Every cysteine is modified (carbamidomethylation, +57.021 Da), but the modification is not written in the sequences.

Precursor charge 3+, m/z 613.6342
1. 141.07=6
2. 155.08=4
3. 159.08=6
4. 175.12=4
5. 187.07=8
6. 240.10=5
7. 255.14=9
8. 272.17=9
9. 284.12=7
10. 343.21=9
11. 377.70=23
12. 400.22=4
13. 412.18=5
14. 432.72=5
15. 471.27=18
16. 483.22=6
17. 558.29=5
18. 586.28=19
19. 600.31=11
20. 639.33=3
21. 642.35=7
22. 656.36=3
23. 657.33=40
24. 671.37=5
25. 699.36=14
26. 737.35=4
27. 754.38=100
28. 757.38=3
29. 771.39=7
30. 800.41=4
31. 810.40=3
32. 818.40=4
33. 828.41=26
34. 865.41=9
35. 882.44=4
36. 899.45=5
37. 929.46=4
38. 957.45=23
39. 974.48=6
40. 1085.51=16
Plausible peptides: {"ADNEK[Dimethyl]LEEQPGEQAPR": "85%"}
Modified residues: dimethylation on K5; Molecular formula: C76H123N23O30; Mass error: +0.1 ppm; Matched intensity: 89%; Bonds covered: 12 of 15; Protein's organism: Mus musculus; Neutral mass: 1837.881 Da
What each peak is: y1 +R 175.12 | y2 +P 272.17 | y3 +A 343.21 | y4 +Q 471.27 | y5 +E 600.31 | y6 +G 657.33 | y7 +P 754.38 | y7^2+ 377.70 | y8 +Q 882.44 | b2 +AD 187.07 | b5 +NEK[Dimethyl] 586.28 | b6 +L 699.36 | b7 +E 828.41 | b8 +E 957.45 | b9 +Q 1085.51 | y2-17 255.14 | y7-17 737.35 | y8-17 865.41 | y8-18^2+ 432.72 | y14-17^2+ 818.40 | b7-18 810.40 | a2 159.08 | a5 558.29 | a6 671.37 | a8 929.46 | int. PG 155.08 | int. PGE 284.12 | int. NEK[Dimethyl] 400.22 | int. EQPG 412.18 | int. PGEQA 483.22

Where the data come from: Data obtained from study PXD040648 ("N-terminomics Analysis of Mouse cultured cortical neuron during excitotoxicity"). This one is from Mus musculus. Proteins were proteolysed with trypsin. Peptides were fragmented with HCD and the spectra were recorded on LTQ Orbitrap.